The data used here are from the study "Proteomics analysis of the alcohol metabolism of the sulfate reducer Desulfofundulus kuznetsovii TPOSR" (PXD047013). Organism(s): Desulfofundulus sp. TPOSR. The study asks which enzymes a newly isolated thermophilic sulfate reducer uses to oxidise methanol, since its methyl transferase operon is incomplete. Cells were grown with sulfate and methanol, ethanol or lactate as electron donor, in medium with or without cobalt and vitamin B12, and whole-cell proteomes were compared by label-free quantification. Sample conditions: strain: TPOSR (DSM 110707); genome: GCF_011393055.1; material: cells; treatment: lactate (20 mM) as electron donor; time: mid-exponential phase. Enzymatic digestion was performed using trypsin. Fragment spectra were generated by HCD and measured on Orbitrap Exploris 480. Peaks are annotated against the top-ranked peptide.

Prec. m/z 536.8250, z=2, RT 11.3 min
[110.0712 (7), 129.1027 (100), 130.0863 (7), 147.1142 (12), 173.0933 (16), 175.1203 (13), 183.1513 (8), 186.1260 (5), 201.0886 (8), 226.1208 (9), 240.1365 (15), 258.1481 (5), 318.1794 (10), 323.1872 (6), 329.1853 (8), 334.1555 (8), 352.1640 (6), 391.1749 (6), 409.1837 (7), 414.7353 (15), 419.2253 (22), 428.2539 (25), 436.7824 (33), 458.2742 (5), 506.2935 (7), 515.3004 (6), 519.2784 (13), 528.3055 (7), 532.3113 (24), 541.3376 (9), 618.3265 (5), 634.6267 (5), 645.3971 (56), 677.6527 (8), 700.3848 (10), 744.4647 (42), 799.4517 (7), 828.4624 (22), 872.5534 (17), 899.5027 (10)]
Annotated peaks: y1-H2O at 129.10, y1-NH3 at 130.09, y1 at 147.11, a2 at 173.09, b2 at 201.09, y5-NH3 2+ at 258.15, y3 at 318.18, b3 at 329.19, y4 at 419.23, b4 at 428.25, y8 2+ at 436.78, parent-NH3 2+ at 528.31, y5 at 532.31, b5 at 541.34, y6 at 645.40, y7 at 744.46, y8 at 872.55
Likeliest peptide: AEKVILTGNK
ID confidence: firm, 99%
Mass error: +6.2 ppm | Bonds covered: 7 of 9 | Precursor neutral mass: 1071.635 Da | Stretches of unproven order: A1-E2, G8-N9